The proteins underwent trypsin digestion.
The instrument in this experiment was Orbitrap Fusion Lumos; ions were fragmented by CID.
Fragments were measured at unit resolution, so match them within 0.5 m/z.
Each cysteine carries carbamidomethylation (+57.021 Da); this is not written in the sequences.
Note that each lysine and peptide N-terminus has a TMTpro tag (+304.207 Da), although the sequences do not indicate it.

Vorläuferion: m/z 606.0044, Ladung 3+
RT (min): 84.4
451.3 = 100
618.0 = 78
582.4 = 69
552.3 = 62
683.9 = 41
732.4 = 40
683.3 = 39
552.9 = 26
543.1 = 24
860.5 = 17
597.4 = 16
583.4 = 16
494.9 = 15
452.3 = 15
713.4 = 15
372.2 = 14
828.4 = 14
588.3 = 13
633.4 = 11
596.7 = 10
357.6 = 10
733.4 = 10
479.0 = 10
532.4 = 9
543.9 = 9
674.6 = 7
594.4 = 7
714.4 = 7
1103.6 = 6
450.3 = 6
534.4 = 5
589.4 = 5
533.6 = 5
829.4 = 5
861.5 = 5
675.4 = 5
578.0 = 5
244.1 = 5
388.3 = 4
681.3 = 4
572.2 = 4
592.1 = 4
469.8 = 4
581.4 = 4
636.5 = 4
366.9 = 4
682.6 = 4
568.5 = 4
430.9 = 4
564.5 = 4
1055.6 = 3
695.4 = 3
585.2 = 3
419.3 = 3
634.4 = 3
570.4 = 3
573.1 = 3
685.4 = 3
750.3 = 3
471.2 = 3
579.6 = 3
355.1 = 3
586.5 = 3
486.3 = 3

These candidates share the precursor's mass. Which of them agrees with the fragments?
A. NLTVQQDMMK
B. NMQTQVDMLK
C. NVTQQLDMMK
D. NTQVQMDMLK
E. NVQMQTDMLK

Select A (NLTVQQDMMK).

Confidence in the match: 0.99
Explained peaks: 451.3 (y1), 618.0 (b8++), 582.4 (y2), 552.3 (b7++), 732.4 (b4), 683.3 (b9++), 543.1 (y6++), 860.5 (b5), 583.4 (y2 iso1), 494.9 (b6++), 452.3 (y1 iso1), 713.4 (y3), 828.4 (y4), 633.4 (b3), 733.4 (b4 iso1), 479.0 (y5++), 532.4 (b2), 1103.6 (b7), 829.4 (y4 iso1), 861.5 (b5 iso1), 430.9 (b5++), 695.4 (y3-H2O), 419.3 (b1), 634.4 (b3 iso1)